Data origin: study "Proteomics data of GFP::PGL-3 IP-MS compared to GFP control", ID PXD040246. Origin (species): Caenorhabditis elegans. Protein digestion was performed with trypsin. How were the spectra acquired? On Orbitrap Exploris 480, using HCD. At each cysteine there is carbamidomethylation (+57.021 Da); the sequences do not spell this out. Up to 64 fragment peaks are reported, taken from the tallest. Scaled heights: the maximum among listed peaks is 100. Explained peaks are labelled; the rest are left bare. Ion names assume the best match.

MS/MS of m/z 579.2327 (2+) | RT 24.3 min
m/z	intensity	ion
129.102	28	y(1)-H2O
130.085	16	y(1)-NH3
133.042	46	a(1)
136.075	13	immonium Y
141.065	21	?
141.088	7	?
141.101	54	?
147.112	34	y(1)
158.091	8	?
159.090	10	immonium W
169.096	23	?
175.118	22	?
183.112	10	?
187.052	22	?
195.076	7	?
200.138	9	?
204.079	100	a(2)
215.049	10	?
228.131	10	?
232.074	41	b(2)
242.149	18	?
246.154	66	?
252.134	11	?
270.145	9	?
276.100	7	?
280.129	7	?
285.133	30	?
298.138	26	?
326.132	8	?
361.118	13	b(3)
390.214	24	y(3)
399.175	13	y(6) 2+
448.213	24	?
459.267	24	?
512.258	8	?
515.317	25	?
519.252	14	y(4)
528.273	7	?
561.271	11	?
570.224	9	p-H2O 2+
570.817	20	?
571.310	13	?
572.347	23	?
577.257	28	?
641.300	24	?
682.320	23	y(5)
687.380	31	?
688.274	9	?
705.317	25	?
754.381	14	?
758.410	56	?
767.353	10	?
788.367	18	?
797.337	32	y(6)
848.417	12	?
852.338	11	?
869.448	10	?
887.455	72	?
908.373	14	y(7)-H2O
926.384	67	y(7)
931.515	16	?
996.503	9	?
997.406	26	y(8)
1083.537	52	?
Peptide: CAEDYEGWK, probability 99%
Modified residues: only the fixed ones
Molecular formula: C50H68N12O18S
Monoisotopic mass: 1156.4495 Da
Precursor error: +1.1 ppm
Bond coverage: 7 of 8
Observed mass: 1156.451 Da
Order not shown by the fragments: G7-W8